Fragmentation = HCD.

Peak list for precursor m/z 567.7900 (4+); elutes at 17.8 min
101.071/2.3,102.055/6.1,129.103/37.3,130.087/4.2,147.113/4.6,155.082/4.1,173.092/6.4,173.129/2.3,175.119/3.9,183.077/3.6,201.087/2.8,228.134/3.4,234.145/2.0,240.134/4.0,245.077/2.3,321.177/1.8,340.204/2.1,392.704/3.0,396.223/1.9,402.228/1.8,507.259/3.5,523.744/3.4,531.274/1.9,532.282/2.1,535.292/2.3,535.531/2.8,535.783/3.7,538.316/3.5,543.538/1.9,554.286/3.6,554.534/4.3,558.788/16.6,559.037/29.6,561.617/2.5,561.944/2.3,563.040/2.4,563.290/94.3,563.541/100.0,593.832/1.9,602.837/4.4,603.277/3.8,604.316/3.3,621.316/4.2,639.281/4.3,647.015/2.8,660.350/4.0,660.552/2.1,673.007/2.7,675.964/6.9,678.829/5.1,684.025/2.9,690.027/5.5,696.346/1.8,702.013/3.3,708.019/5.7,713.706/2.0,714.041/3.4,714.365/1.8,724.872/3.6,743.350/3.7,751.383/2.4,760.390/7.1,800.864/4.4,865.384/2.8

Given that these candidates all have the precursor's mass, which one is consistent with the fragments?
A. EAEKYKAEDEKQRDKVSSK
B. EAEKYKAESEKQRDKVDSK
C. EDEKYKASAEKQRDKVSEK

EAEKYKAEDEKQRDKVSSK (A). Counting the matched b and y ions gives 16 for A, 12 for B and 5 for C.

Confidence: 0.99
Peak identities:
  147.11 y1
  234.15 y2
  321.18 y3
  538.32 y9^2+
  602.84 y10^2+
  402.23 y10^3+
  660.35 y11^2+
  724.87 y12^2+
  760.39 y13^2+
  507.26 y13^3+
  604.32 y15^3+
  647.02 y16^3+
  690.03 y17^3+
  713.71 y18^3+
  535.53 y18^4+
  201.09 b2
  708.02 b18^3+
  129.10 y1-H2O
  130.09 y1-NH3
  593.83 y10-H2O^2+
  751.38 y13-H2O^2+
  183.08 b2-H2O
  603.28 b5-H2O
  523.74 b9-H2O^2+
  102.06 a1
  173.09 a2
  563.29 prec-H2O^4+
  563.54 prec-NH3^4+
  245.08 internal ED
  101.07 imm(Q)
  535.78 y18^4+ isotope
  714.04 y18^3+ isotope